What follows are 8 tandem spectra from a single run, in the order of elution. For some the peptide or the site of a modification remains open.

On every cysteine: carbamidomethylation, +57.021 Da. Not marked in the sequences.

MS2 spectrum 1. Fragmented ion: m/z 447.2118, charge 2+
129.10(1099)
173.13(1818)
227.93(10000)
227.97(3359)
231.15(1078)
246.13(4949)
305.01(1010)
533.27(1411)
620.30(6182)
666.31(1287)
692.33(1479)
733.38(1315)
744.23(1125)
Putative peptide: CLSTEQR [0.90]
Theoretical neutral mass: 892.4073 Da
Bonds covered: 3 of 6
Peak identities: 620.30 is y5, 246.13 is a2, 533.27 is y4, 733.38 is y6

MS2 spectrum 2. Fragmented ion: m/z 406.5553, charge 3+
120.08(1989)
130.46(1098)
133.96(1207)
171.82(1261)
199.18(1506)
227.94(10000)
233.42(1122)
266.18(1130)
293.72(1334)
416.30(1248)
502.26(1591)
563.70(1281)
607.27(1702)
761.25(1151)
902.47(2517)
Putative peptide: ITTGAQDDLRK [0.90]
Theoretical neutral mass: 1216.6412 Da
Bonds covered: 3 of 10
Peak identities: 902.47 is y8, 502.26 is y9(2+), 416.30 is y3

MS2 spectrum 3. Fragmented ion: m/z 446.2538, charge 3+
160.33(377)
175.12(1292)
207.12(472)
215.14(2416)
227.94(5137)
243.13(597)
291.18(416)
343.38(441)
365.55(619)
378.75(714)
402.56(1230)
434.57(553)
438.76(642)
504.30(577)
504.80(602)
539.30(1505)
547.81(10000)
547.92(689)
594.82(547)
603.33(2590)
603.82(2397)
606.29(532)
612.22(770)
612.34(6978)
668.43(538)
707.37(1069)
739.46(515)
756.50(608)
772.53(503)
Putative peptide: LESNHAQLLRR [0.95]
Theoretical neutral mass: 1335.7371 Da
Bonds covered: 5 of 10
Peak identities: 547.81 is y9(2+), 612.34 is y10(2+), 603.33 is y10-18(2+), 215.14 is a2, 603.82 is y10-17(2+), 539.30 is y9-17(2+), 175.12 is y1, 378.75 is y6(2+), 438.76 is y7-17(2+), 365.55 is y9(3+), 504.80 is y8(2+) M+1, 243.13 is b2, 504.30 is y8(2+), 739.46 is y6-17

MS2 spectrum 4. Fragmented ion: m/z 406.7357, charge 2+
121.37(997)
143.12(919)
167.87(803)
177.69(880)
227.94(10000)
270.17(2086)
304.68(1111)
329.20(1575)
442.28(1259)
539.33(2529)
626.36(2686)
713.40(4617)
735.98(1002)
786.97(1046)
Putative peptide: VSSPLGPR [0.98]
Theoretical neutral mass: 811.4552 Da
Bonds covered: 5 of 7
Peak identities: 713.40 is y7, 626.36 is y6, 539.33 is y5, 270.17 is y5(2+), 329.20 is y3, 442.28 is y4, 304.68 is y6-18(2+)

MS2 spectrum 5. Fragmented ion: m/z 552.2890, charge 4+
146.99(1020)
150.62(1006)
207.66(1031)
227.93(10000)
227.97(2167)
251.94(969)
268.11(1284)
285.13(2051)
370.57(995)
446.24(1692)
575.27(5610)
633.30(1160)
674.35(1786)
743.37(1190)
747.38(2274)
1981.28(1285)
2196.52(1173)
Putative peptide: FHYKTDQGIKNLSVEEAAR [0.60]
Peak identities: 575.27 is y5, 285.13 is b2, 674.35 is y6, 446.24 is y4, 743.37 is y7-18

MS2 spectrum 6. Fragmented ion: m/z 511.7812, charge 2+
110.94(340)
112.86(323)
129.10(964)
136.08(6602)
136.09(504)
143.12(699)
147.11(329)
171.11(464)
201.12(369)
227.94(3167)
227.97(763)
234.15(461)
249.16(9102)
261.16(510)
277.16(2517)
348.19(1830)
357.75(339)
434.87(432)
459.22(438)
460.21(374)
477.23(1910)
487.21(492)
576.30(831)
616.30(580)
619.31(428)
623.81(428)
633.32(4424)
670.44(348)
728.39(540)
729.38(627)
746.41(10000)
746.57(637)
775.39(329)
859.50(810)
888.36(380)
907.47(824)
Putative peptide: YLAVDLSNK [0.90]
Theoretical neutral mass: 1021.5444 Da
Bonds covered: 6 of 8
Peak identities: 746.41 is y7, 249.16 is a2, 136.08 is immonium Y, 277.16 is b2, 348.19 is b3, 129.10 is y1-18, 576.30 is y5, 859.50 is y8, 143.12 is AV-28 internal, 729.38 is y7-17, 728.39 is y7-18, 261.16 is y2, 171.11 is AV internal, 201.12 is LS internal, 147.11 is y1

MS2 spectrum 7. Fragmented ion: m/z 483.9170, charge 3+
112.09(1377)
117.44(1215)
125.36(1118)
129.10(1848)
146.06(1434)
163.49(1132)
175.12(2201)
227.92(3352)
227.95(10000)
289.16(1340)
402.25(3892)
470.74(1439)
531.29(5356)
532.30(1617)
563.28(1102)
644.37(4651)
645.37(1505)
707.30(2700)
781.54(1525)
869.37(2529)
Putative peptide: DQKDGYVLELNR [0.99]
Theoretical neutral mass: 1448.7260 Da
Bonds covered: 6 of 11
Peak identities: 531.29 is y4, 644.37 is y5, 402.25 is y3, 707.30 is b6, 175.12 is y1, 112.09 is immonium R-17, 289.16 is y2

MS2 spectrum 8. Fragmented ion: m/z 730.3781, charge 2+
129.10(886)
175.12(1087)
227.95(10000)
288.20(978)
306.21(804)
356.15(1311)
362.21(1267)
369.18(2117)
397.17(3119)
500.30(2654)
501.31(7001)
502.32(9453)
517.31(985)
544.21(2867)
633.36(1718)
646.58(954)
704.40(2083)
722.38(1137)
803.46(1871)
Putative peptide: [Gln->pyro-Glu]-QADVM[Oxidation]IVAGTLTNK [0.90]
Theoretical neutral mass: 1458.7388 Da
Bonds covered: 6 of 13
Peak identities: 397.17 is b4, 544.21 is b5, 369.18 is a4, 704.40 is y7, 803.46 is y8, 633.36 is y6, 362.21 is y3, 129.10 is y1-18

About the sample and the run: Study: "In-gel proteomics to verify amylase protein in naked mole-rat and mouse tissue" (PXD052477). Organisms in this study: Mus musculus and Heterocephalus glaber. Sample details: extract: in-gel tryptic digest. Digestion enzyme: trypsin. MS instrument: Orbitrap Exploris 480 | fragmentation: HCD.